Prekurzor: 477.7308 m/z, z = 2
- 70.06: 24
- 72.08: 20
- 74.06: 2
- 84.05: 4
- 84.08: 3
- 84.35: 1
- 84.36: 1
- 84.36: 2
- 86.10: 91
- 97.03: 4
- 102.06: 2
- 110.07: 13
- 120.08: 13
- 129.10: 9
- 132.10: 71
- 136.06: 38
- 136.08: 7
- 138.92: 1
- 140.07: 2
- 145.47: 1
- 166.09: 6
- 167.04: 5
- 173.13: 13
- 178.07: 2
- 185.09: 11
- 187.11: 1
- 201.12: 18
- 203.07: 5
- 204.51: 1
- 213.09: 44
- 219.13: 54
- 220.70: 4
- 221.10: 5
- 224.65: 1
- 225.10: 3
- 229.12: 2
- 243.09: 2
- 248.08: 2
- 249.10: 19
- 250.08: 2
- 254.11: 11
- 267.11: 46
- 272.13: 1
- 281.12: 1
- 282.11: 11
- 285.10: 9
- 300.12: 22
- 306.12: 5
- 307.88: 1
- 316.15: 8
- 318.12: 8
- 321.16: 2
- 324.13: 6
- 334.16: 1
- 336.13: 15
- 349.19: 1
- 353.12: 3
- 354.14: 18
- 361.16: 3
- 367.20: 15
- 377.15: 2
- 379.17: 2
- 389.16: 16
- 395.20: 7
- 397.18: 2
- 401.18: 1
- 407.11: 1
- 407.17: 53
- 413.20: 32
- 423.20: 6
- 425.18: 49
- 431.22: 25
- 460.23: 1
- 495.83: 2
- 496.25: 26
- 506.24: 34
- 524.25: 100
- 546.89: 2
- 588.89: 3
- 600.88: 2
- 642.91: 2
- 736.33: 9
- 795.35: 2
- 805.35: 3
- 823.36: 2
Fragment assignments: 132.10 [y1+ +L]; 219.13 [y2+ +S]; 334.16 [y3+ +D]; 431.22 [y4+ +P]; 267.11 [b2+ +EH]; 354.14 [b3+ +S]; 425.18 [b4+ +A]; 524.25 [b5+ +V]; 736.33 [b7+ +PD]; 823.36 [b8+ +S]; 201.12 [y2-H2O+]; 316.15 [y3-H2O+]; 413.20 [y4-H2O+]; 249.10 [b2-H2O+]; 336.13 [b3-H2O+]; 407.17 [b4-H2O+]; 506.24 [b5-H2O+]; 805.35 [b8-H2O+]; 102.06 [a1+]; 397.18 [a4+]; 496.25 [a5+]; 185.09 [internal PD-CO]; 203.07 [internal DS]; 213.09 [internal PD]; 225.10 [internal HS]; 282.11 [internal PDS-H2O]; 300.12 [internal PDS]; 70.06 [immonium P]; 72.08 [immonium V]; 84.05 [immonium E-H2O]; 86.10 [immonium L/I]; 110.07 [immonium H]
Assignment: EHSAVPDSL
Posterior probability: 0.99
Calculated monoisotopic mass: 953.4454 Da
Precursor mass error: +1.7 ppm
Species: Homo sapiens
Measured neutral mass: 953.447 Da
Residues the ladder does not order: E1-H2

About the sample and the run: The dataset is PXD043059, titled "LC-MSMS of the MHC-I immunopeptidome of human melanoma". Taxon: Homo sapiens. Sample details: extract: MHC class I immunoprecipitated peptides. Digestion enzyme: none used. Instrument = orbitrap.